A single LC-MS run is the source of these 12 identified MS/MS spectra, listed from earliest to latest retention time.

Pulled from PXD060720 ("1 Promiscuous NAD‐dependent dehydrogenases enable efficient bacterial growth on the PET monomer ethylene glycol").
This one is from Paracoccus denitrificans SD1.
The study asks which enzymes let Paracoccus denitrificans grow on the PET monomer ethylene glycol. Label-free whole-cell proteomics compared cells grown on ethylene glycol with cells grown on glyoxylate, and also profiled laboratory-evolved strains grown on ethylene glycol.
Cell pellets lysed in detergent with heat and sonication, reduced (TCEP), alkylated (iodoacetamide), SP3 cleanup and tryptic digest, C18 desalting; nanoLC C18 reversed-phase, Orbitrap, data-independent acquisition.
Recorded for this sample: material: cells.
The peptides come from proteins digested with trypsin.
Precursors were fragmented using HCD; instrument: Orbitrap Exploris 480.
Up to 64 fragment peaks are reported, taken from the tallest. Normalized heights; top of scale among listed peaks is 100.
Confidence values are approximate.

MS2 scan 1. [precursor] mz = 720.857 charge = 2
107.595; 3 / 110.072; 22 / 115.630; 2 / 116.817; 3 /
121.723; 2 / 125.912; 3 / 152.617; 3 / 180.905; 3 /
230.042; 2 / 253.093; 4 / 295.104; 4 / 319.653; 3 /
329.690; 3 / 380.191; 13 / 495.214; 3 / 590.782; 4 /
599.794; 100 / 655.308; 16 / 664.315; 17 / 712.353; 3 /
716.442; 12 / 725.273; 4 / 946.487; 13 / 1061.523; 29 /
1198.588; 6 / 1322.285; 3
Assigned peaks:
- y11++, 599.794
- y10, 1061.523
- immonium H, 110.072
- y12++, 664.315
- y12-H2O++, 655.308
- y9, 946.487
- b3, 380.191
- y7, 716.442
- y11, 1198.588
- b6, 725.273
- HD internal, 253.093
Putative IDs:
1. IEHDDDGKVTGVR (high)
Elemental formula: C59H97N19O23
Intensity explained: 85%
Backbone bonds with an ion: 5 of 12
Organism: Paracoccus denitrificans

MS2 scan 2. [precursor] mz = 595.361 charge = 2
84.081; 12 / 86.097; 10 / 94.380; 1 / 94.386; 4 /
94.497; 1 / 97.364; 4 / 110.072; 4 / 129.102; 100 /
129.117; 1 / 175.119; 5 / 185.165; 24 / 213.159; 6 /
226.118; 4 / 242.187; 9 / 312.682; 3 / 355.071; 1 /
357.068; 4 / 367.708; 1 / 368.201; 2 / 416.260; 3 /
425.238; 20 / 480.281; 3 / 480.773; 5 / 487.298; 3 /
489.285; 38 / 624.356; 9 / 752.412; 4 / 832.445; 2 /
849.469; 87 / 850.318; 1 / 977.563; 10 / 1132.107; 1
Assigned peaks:
- y7, 849.469
- y8++, 489.285
- a2, 185.165
- y7++, 425.238
- immonium K-NH3, 84.081
- immonium L/I, 86.097
- y8, 977.563
- IK internal, 242.187
- y5, 624.356
- b2, 213.159
- y8-NH3++, 480.773
- y1, 175.119
- PQ internal, 226.118
- y6, 752.412
- immonium H, 110.072
- y3, 416.260
- y4, 487.298
- y5++, 312.682
- y6-NH3++, 368.201
- y7-NH3, 832.445
Putative IDs:
1. VIKPQHALQR (very high)
Elemental formula: C53H92N18O13
Intensity explained: 68%
Backbone bonds with an ion: 7 of 9
Organism: Paracoccus denitrificans

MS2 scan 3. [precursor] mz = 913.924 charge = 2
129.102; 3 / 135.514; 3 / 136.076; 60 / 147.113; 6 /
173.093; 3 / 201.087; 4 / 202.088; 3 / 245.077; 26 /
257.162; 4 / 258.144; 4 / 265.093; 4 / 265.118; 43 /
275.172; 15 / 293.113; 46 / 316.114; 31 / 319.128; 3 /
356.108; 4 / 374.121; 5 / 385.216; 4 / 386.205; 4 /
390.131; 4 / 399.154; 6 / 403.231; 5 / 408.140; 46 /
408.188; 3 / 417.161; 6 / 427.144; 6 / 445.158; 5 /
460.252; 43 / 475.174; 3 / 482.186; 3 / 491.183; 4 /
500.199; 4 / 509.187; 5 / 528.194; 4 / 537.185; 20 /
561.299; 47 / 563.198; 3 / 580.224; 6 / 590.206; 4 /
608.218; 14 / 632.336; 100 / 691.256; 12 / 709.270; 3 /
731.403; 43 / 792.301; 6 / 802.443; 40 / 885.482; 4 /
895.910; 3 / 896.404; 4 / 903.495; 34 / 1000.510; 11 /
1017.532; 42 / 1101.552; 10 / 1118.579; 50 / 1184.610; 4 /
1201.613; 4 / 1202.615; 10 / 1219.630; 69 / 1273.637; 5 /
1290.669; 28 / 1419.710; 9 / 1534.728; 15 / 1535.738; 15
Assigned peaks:
- y6, 632.336
- y12, 1219.630
- immonium Y, 136.076
- y11, 1118.579
- y5, 561.299
- b2, 293.113
- b3, 408.140
- a2, 265.118
- y7, 731.403
- y4, 460.252
- y10, 1017.532
- y8, 802.443
- y9, 903.495
- DEA internal, 316.114
- y13, 1290.669
- ED internal, 245.077
- b4, 537.185
- y15 M+1, 1535.738
- y2, 275.172
- y15, 1534.728
- b5, 608.218
- b6-H2O, 691.256
- y10-NH3, 1000.510
- y12-NH3, 1202.615
- y11-NH3, 1101.552
- y14, 1419.710
- DEAT internal, 417.161
- a5, 580.224
- y1, 147.113
- b7-H2O, 792.301
- EDEA internal, 445.158
- EDE internal, 374.121
- y3, 403.231
- a4, 509.187
- y13-NH3, 1273.637
- EA internal, 201.087
- y3-NH3, 386.205
- y2-NH3, 258.144
- b3-H2O, 390.131
- y9-H2O, 885.482
- y2-H2O, 257.162
- EDE-H2O internal, 356.108
- b5-H2O, 590.206
- y12-H2O, 1201.613
- b6, 709.270
- AT internal, 173.093
- y1-H2O, 129.102
Putative IDs:
1. YEDEATTNTAVATGQQK (very high)
Elemental formula: C75H119N21O32
Intensity explained: 94%
Backbone bonds with an ion: 15 of 16
Organism: Paracoccus denitrificans

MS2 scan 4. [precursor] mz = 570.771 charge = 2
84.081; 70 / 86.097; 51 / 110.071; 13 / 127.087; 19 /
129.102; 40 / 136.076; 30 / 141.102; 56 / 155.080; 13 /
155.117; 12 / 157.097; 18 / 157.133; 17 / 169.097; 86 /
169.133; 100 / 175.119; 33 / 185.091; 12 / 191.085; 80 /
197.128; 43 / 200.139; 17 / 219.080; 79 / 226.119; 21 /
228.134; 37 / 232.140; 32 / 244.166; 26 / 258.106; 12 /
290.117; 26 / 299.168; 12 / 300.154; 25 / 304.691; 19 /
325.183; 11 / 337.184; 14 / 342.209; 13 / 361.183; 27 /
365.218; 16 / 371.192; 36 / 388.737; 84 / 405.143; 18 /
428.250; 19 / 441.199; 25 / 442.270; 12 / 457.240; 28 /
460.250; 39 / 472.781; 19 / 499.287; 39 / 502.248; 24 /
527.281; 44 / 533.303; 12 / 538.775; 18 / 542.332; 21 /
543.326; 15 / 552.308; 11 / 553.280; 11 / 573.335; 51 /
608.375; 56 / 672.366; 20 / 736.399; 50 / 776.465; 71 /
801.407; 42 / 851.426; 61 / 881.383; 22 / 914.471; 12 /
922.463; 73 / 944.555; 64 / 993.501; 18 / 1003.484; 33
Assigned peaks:
- a2, 191.085
- b2, 219.080
- y8, 922.463
- y7, 851.426
- y5, 573.335
- immonium L/I, 86.097
- y6, 736.399
- y4, 460.250
- y1, 175.119
- y2, 232.140
- immonium Y, 136.076
- y3, 361.183
- b3, 290.117
- b3-CH4SO, 226.119
- b4, 405.143
- y9, 993.501
- prec-CH4SO++, 538.775
- b2-CH4SO, 155.080
Putative IDs:
1. M[+15.9949]AADYLVEGR (very high)
Elemental formula: C48H77N13O17S
Intensity explained: 34%
Backbone bonds with an ion: 9 of 9
Organism: Paracoccus denitrificans

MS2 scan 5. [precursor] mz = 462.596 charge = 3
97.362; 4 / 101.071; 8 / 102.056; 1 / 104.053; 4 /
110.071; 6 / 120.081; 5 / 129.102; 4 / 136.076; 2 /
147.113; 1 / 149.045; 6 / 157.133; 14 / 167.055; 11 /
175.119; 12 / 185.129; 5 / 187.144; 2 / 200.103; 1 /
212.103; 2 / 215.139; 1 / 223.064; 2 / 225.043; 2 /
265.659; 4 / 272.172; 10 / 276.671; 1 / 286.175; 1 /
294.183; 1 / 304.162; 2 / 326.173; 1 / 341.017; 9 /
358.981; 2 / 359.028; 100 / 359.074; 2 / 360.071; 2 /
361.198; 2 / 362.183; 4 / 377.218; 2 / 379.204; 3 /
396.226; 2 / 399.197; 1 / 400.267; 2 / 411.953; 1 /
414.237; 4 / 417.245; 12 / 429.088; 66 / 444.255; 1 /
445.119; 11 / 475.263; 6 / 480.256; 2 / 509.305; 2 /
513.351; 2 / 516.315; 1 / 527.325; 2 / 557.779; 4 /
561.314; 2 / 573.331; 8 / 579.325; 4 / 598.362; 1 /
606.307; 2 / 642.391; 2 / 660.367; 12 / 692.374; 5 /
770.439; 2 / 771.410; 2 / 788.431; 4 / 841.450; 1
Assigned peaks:
- a2, 157.133
- y6, 660.367
- y3, 417.245
- y1, 175.119
- immonium Q, 101.071
- y5, 573.331
- b2, 185.129
- b4, 414.237
- y7, 788.431
- b5, 527.325
- y2, 304.162
- b4-H2O, 396.226
- b5-H2O, 509.305
- y7-NH3, 771.410
- b6, 598.362
- y4, 516.315
- y8-H2O, 841.450
- immonium E, 102.056
- TLA internal, 286.175
Putative IDs:
1. ALQTLAQSGVLER (very high)
Elemental formula: C59H104N18O20
Intensity explained: 24%
Backbone bonds with an ion: 10 of 12
Organism: Paracoccus denitrificans

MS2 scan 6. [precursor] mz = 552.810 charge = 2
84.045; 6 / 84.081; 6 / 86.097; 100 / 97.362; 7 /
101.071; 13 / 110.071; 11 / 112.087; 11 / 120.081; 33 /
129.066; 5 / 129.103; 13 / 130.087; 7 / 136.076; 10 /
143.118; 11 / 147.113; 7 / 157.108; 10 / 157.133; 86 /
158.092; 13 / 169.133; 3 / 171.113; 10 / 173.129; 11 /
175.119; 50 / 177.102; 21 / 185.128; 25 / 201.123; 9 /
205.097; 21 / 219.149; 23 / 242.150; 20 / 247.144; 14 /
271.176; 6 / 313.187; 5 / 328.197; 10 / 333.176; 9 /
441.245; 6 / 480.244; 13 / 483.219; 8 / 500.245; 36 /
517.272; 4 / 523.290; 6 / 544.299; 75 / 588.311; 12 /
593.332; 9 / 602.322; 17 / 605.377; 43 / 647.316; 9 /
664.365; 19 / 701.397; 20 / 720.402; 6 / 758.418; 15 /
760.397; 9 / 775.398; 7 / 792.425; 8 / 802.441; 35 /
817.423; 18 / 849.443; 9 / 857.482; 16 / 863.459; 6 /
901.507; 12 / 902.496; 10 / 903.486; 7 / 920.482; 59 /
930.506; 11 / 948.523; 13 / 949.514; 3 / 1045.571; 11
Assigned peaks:
- immonium L/I, 86.097
- prec-NH3++, 544.299
- y1, 175.119
- y5, 605.377
- b4, 500.245
- immonium F, 120.081
- b7, 817.423
- y8, 948.523
- y1-NH3, 158.092
- LG-CO internal, 143.118
- b8, 930.506
- immonium R-NH3, 112.087
- y1-H2O, 157.108
- LG internal, 171.113
- y3-NH3, 328.197
- y7, 849.443
- b5, 647.316
- b6, 760.397
- b4-NH3, 483.219
- y6, 720.402
- y2-NH3, 271.176
- immonium E-H2O, 84.045
Putative IDs:
1. RVEDFLGLR (very high)
Elemental formula: C49H81N15O14
Intensity explained: 44%
Backbone bonds with an ion: 8 of 8
Organism: Paracoccus denitrificans
Likely also present: GFVTVQDALR [z=2] - b2 205.097, y5 602.322, y6 701.397, y7 802.441, y8 901.507

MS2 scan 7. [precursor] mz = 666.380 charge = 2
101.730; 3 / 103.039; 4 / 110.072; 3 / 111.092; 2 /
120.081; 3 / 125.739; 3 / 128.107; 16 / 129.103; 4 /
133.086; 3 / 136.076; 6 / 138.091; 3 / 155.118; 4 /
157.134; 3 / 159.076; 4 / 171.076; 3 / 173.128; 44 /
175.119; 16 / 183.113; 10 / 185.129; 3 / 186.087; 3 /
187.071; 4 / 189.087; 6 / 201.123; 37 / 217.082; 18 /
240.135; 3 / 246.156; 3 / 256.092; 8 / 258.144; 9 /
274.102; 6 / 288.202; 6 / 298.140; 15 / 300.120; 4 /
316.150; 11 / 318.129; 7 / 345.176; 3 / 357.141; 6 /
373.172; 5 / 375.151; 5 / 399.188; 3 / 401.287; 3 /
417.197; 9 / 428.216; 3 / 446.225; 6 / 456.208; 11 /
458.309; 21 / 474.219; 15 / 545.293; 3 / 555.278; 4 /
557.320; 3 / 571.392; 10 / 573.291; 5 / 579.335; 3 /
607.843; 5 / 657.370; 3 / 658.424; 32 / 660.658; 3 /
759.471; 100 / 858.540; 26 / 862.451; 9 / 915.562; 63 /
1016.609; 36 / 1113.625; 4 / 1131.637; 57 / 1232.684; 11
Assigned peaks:
- y7, 759.471
- y9, 915.562
- y11, 1131.637
- a2, 173.128
- b2, 201.123
- y10, 1016.609
- y6, 658.424
- y8, 858.540
- y4, 458.309
- TD internal, 217.082
- y1, 175.119
- b3-H2O, 298.140
- b5, 474.219
- y12, 1232.684
- b5-H2O, 456.208
- b3, 316.150
- y5, 571.392
- b2-H2O, 183.113
- TGV internal, 258.144
- b4, 417.197
- DTG-H2O internal, 256.092
- TDT internal, 318.129
- TS internal, 189.087
- a5, 446.225
- y2, 288.202
- DTG internal, 274.102
- DTGV internal, 373.172
- TDTG internal, 375.151
- y12-H2O++, 607.843
- b6, 573.291
- TDT-H2O internal, 300.120
- b6-H2O, 555.278
- y11-H2O, 1113.625
- TG internal, 159.076
- TGV-H2O internal, 240.135
- GVTS internal, 345.176
- b4-H2O, 399.188
- a6, 545.293
- y11-H2O++, 557.320
- y3, 401.287
- TS-H2O internal, 171.076
- prec-H2O++, 657.370
Putative IDs:
1. VTDTGVTSLGLIR (very high)
Elemental formula: C57H102N16O20
Intensity explained: 88%
Backbone bonds with an ion: 12 of 12
Organism: Paracoccus denitrificans

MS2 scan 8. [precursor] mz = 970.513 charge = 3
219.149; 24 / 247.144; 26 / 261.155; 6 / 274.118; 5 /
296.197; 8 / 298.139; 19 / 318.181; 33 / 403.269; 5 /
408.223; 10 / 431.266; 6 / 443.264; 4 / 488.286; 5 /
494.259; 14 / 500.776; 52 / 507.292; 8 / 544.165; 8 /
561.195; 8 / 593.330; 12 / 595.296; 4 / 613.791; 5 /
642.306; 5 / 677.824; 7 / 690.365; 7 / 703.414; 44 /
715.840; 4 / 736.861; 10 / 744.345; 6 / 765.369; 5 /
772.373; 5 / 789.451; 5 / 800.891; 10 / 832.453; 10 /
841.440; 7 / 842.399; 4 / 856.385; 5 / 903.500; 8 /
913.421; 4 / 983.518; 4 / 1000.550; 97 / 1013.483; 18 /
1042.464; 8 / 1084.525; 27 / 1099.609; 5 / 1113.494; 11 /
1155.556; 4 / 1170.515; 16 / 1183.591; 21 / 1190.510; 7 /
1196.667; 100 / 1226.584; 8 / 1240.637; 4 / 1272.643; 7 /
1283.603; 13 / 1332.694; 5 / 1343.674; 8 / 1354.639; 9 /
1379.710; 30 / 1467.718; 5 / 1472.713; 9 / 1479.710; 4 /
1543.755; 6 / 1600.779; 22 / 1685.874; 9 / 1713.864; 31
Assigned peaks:
- y11, 1196.667
- y9, 1000.550
- y9++, 500.776
- y6, 703.414
- b3, 318.181
- b17, 1713.864
- b2, 247.144
- a2, 219.149
- b16, 1600.779
- b11-H2O, 1183.591
- PAE internal, 298.139
- PVPAE internal, 494.259
- PAEPVV internal, 593.330
- y3, 408.223
- y7, 832.453
- b16++, 800.891
- b14++, 736.861
- b14, 1472.713
- a17, 1685.874
- b13, 1343.674
- PVV internal, 296.197
- y4, 507.292
- y8, 903.500
- b12, 1272.643
- b4, 431.266
- y2, 261.155
- b15, 1543.755
- y10, 1099.609
- a4, 403.269
- b15++, 772.373
- b5, 488.286
- y9-NH3, 983.518
- PVVF internal, 443.264
Putative IDs:
1. FVAIGLNYADHAAEAGLPVPAEPVVFNK (very high)
Elemental formula: C136H205N33O38
Intensity explained: 71%
Backbone bonds with an ion: 18 of 27
Organism: Paracoccus denitrificans

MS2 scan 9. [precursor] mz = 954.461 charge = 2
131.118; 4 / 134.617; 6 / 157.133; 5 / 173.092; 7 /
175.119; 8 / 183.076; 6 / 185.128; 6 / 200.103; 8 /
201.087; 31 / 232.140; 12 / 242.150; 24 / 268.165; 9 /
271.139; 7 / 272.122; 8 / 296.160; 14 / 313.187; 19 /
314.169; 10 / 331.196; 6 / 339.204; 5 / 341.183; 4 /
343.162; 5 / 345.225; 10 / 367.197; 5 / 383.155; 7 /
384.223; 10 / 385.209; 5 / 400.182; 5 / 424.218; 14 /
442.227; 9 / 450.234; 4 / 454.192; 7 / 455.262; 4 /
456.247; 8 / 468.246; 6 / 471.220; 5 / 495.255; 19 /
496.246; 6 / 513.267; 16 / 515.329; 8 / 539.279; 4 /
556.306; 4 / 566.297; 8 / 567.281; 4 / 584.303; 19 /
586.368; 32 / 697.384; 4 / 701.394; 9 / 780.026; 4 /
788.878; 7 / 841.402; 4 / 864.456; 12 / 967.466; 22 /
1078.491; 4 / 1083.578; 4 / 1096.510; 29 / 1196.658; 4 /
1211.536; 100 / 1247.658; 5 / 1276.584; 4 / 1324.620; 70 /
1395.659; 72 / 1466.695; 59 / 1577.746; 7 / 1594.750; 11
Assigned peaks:
- y11, 1211.536
- y13, 1395.659
- y12, 1324.620
- y14, 1466.695
- y6, 586.368
- b2, 201.087
- y10, 1096.510
- LQ internal, 242.150
- y9, 967.466
- ALQ internal, 313.187
- b5-H2O, 495.255
- b6, 584.303
- b5, 513.267
- b4-H2O, 424.218
- b3-H2O, 296.160
- y8, 864.456
- y2, 232.140
- y15, 1594.750
- ALQA internal, 384.223
- b3, 314.169
- y3, 345.225
- b4, 442.227
- y7, 701.394
- y5, 515.329
- b6-H2O, 566.297
- QA internal, 200.103
- y1, 175.119
- a2, 173.092
- QAA internal, 271.139
- y15-H2O++, 788.878
- b5-NH3, 496.246
- AL internal, 185.128
- b2-H2O, 183.076
- AL-CO internal, 157.133
- b6-NH3, 567.281
- y10-H2O, 1078.491
- a6, 556.306
- b7, 697.384
Putative IDs:
1. EALQAAIDECYDAGLLGR (high)
Organism: Paracoccus denitrificans

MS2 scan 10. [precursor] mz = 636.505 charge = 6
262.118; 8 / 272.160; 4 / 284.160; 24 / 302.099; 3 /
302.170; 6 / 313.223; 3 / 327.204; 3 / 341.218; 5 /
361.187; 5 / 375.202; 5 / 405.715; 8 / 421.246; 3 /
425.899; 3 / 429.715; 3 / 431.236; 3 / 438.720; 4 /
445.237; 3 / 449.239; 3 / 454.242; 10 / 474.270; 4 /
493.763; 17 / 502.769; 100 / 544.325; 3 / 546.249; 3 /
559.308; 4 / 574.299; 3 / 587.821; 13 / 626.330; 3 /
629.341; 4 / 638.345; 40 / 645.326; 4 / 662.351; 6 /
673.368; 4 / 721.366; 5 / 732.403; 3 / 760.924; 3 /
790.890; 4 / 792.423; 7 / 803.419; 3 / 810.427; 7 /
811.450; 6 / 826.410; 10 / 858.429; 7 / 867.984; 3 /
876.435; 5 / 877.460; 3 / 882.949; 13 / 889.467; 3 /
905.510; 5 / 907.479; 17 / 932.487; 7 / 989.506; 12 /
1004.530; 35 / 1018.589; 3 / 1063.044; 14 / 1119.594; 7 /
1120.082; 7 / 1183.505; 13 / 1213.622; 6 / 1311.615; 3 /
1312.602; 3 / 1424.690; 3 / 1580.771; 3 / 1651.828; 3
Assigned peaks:
- y8++, 502.769
- y11++, 638.345
- y8, 1004.530
- b3-H2O, 284.160
- y7, 907.479
- y8-H2O++, 493.763
- y10++, 587.821
- y7++, 454.242
- y6++, 405.715
- FN internal, 262.118
- y6, 810.427
- b3, 302.170
- b6, 662.351
- b24++, 1213.622
- FNV internal, 361.187
- PPHELF internal, 721.366
- LFN internal, 375.202
- VIAG internal, 341.218
- LFNV internal, 474.270
- y11-H2O++, 629.341
- y9++, 559.308
- y5, 673.368
- ITG internal, 272.160
- b6-NH3, 645.326
- y11+++, 425.899
- y7-H2O++, 445.237
- GED internal, 302.099
- PPHEL internal, 574.299
- y3, 431.236
- b4, 449.239
- y4, 544.325
- NVI internal, 327.204
- y7-H2O, 889.467
- a4, 421.246
Putative IDs:
1. STLFNVIAGVLKPTSGHVTMAGEDITGLPPHELFHK (high)
Elemental formula: C173H273N45O50S
Intensity explained: 69%
Backbone bonds with an ion: 13 of 35
Organism: Paracoccus denitrificans

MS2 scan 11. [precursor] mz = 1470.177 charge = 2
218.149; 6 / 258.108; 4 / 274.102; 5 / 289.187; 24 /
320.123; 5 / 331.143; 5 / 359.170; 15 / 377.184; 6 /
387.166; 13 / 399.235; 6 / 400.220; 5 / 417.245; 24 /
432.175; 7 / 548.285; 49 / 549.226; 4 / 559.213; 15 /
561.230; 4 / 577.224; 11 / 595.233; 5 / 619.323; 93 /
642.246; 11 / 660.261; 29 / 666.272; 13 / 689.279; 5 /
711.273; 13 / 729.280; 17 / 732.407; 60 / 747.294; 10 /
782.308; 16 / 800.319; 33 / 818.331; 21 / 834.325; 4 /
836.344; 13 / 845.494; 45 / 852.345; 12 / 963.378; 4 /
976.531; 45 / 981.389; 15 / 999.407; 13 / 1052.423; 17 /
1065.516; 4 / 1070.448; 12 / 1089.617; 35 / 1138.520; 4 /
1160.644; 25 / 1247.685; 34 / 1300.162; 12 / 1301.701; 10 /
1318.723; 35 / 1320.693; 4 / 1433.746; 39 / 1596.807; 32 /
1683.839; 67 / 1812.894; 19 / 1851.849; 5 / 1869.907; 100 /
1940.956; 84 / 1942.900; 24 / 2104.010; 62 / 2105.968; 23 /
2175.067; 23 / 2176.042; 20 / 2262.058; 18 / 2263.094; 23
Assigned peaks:
- y18, 1869.907
- y6, 619.323
- y19, 1940.956
- y16, 1683.839
- y20, 2104.010
- y7, 732.407
- y5, 548.285
- y8, 845.494
- y9, 976.531
- y14, 1433.746
- y13, 1318.723
- y10, 1089.617
- y12, 1247.685
- y15, 1596.807
- b7-H2O, 660.261
- y11, 1160.644
- y3, 289.187
- y4, 417.245
- b9-H2O, 818.331
- y17, 1812.894
- y22, 2262.058
- b11-H2O, 1052.423
- b6-H2O, 559.213
- b10-H2O, 981.389
- b10, 999.407
- b9, 836.344
- b4-H2O, 387.166
- b11, 1070.448
- b6, 577.224
- b8-H2O, 747.294
- y13-NH3, 1301.701
- y4-H2O, 399.235
- y2, 218.149
- GFD internal, 320.123
- DGT internal, 274.102
- y4-NH3, 400.220
- AMQ internal, 331.143
- a6, 549.226
- b3, 258.108
Putative IDs:
1. EAGFDGTSAYAGESYDASALMLLAMQAAK (very high)
Elemental formula: C127H195N31O45S2
Intensity explained: 78%
Backbone bonds with an ion: 22 of 28
Organism: Paracoccus denitrificans

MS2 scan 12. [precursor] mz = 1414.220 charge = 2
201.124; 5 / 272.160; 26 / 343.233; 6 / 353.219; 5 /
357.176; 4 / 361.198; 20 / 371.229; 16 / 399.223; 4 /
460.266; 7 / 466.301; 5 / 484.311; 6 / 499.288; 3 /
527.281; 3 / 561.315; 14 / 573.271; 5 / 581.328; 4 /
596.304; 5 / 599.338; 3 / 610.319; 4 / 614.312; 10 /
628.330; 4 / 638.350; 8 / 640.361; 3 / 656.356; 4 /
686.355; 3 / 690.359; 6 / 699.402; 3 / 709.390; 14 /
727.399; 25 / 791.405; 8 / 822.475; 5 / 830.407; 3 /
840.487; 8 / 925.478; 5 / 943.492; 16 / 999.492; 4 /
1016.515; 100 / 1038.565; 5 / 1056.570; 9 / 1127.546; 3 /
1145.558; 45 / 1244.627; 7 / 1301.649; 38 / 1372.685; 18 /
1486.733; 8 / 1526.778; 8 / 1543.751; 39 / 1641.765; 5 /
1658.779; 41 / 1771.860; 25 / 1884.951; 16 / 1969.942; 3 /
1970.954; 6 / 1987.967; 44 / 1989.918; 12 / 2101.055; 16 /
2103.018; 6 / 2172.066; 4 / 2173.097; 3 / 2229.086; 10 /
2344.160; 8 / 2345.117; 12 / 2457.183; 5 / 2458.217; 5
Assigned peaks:
- y8, 1016.515
- y9, 1145.558
- y18, 1987.967
- y15, 1658.779
- y14, 1543.751
- y11, 1301.649
- b3, 272.160
- b8, 727.399
- y16, 1771.860
- y2, 361.198
- y12, 1372.685
- b4, 371.229
- y17, 1884.951
- b10, 943.492
- y19, 2101.055
- b8-H2O, 709.390
- y4, 561.315
- y21, 2229.086
- b11, 1056.570
- y6, 791.405
- b9, 840.487
- b16, 1526.778
- y13, 1486.733
- b7-H2O, 638.350
- y3, 460.266
- y10, 1244.627
- y5, 690.359
- y18-NH3, 1970.954
- a4, 343.233
- b5, 484.311
- b2, 201.124
- b10-H2O, 925.478
- b4-H2O, 353.219
- b9-H2O, 822.475
- b5-H2O, 466.301
- b11-H2O, 1038.565
- y23, 2457.183
- y15-NH3, 1641.765
- LDGA internal, 357.176
- b6-H2O, 581.328
- b7, 656.356
- y20, 2172.066
- AVLD internal, 399.223
- y8-NH3, 999.492
- y9-H2O, 1127.546
- b6, 599.338
- a8, 699.402
- y18-H2O, 1969.942
Putative IDs:
1. SLAVLDGAICLLDGNAGVEPQTETVWR (high)
Organism: Paracoccus denitrificans